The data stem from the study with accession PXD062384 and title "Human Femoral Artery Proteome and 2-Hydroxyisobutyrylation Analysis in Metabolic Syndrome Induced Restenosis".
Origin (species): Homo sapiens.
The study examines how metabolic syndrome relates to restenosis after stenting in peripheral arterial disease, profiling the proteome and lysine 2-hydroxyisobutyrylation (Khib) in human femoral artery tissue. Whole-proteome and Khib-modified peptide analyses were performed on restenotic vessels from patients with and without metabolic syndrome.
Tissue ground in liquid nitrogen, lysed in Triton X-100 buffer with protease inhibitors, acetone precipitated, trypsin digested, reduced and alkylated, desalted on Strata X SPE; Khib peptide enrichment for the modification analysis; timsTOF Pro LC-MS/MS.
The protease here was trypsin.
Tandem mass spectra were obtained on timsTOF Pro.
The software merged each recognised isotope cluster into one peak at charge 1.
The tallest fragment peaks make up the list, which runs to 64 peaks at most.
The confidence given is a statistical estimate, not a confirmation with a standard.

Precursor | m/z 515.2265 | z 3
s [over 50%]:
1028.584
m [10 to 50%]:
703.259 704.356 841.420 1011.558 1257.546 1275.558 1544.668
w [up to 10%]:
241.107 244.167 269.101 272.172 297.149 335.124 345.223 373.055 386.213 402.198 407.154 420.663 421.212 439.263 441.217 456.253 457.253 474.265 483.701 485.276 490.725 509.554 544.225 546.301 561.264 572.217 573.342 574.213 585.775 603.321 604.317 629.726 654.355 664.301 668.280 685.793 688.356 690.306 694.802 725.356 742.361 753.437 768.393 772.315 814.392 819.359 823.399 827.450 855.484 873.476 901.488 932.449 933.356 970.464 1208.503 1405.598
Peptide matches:
1. HMSSMEHTEEGLR | confident
Modified residues: none | Formula: C61H98N20O23S2 | Theoretical neutral mass: 1542.6555 Da | Precursor mass error: +1.4 ppm | Bonds covered: 7 of 12 | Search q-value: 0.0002 | Source protein: BCAS3 microtubule associated cell migration factor (BCAS3, Q9H6U6) | Protein positions: 847-859 | Taxon: Homo sapiens | Measured neutral mass: 1542.658 Da | Order not shown by the fragments: H1-M2, S3-M5, G11-R13
What each peak is:
345.22: y3
420.66: b7++
421.21: y7++
456.25: y4-H2O
474.27: y4
509.55: prec-NH3+++
574.21: b5
585.78: y10-H2O++
603.32: y5
694.80: y12-H2O++
703.26: b6
704.36: y6
823.40: y7-H2O
841.42: y7
970.46: y8
1257.55: y11-H2O
1275.56: y11